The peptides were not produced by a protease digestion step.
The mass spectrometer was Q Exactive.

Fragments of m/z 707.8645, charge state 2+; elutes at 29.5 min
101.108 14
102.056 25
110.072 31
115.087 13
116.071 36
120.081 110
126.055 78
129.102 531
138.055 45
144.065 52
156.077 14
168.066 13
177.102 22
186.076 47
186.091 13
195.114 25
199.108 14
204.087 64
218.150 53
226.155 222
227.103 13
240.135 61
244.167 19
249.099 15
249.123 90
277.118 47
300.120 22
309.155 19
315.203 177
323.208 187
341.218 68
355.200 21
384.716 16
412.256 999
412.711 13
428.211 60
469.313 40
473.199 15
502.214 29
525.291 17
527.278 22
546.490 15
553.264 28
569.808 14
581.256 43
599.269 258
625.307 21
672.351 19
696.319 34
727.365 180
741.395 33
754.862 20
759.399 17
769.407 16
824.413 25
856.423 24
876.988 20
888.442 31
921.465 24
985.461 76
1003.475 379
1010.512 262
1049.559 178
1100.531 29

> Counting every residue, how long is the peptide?
12 residues long.

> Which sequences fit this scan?
FEKPKEEDPPKA
Confidence in the match: 0.99

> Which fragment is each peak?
{"412.256": "y4", "1003.475": "b8", "1010.512": "y9", "599.269": "int PKEED", "226.155": "int KP", "323.208": "int PPK", "315.203": "y3", "120.081": "immonium F", "249.123": "a2", "985.461": "b8-H2O", "218.150": "y2", "277.118": "b2", "696.319": "int PKEEDP", "741.395": "b6-H2O", "888.442": "b7", "1100.531": "b9", "502.214": "int KEED", "102.056": "immonium E", "195.114": "int PP", "527.278": "y5", "355.200": "int EKP", "759.399": "b6", "101.108": "immonium K", "569.808": "y10++"}

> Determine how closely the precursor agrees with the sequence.
The error is +0.3 ppm relative to the theoretical m/z of 707.8643.

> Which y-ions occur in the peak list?
y2, y3, y4, y5, y9 and y10.

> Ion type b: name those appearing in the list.
b2, b6, b7, b8 and b9.